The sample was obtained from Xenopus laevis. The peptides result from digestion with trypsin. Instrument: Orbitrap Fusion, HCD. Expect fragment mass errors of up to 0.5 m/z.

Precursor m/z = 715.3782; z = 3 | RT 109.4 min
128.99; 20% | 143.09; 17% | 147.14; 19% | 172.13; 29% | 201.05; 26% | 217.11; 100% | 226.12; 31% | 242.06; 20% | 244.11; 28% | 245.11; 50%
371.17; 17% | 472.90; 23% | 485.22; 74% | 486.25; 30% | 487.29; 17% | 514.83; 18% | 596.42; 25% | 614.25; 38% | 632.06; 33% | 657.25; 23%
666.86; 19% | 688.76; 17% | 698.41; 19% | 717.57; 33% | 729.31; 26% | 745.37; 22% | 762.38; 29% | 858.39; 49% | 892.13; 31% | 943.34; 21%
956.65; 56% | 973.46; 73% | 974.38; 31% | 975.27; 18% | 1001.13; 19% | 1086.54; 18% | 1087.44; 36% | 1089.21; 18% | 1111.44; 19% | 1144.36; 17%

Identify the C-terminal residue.
Residue: lysine (K).

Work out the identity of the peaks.
147.14 y1 +K | 485.22 y4 +PQL | 614.25 y5 +E | 729.31 y6 +D | 973.46 y8 +DE | 1086.54 y9 +L | 245.11 b2 +MI | 745.37 b8 | 943.34 b18 2+ | 128.99 y1-H2O | 242.06 y2-H2O | 371.17 y3-NH3 | 217.11 a2 | 858.39 y7 or b9 | 486.25 y4 M+1 | 974.38 y8 M+1

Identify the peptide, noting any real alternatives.
MITSAAGILSLLDEDEPQLK
Conf.: 0.99

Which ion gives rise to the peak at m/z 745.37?
m/z 745.37, ion b8, the first 8 residues (MITSAAGI), charge 1+.

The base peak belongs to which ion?
Assignment for m/z 217.11: a2, i.e. the first 2 residues (MI), charge 1+, minus CO.

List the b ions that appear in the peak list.
b2, b8 and b18.